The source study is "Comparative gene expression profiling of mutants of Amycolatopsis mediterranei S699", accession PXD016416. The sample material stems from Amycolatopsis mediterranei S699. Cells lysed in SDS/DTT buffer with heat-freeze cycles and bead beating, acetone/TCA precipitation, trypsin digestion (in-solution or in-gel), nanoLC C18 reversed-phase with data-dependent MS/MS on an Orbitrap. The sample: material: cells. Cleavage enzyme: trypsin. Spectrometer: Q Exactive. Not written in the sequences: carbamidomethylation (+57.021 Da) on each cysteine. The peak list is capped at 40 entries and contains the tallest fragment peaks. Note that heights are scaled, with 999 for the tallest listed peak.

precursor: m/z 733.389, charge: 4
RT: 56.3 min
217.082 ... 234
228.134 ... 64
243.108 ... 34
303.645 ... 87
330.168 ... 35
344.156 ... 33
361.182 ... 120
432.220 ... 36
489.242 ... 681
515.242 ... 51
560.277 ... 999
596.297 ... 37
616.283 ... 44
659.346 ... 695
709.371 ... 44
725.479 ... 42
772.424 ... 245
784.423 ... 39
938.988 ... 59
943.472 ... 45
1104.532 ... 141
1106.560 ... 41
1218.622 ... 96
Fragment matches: {"b2": 217.082, "internal-LN": 228.134, "internal-GGQ": 243.108, "b3": 330.168, "y3-NH3": 344.156, "y3": 361.182, "y4": 432.220, "y5": 489.242, "b5": 515.242, "y6": 560.277, "y7": 659.346, "y8": 772.424}
Interpretation: SELNATAAALLGLLHDGPATGGQLVAGAGER
Posterior probability: 0.90
Other contenders: n/a
Theoretical neutral mass: 2929.5257 Da | Intensity explained: 83% | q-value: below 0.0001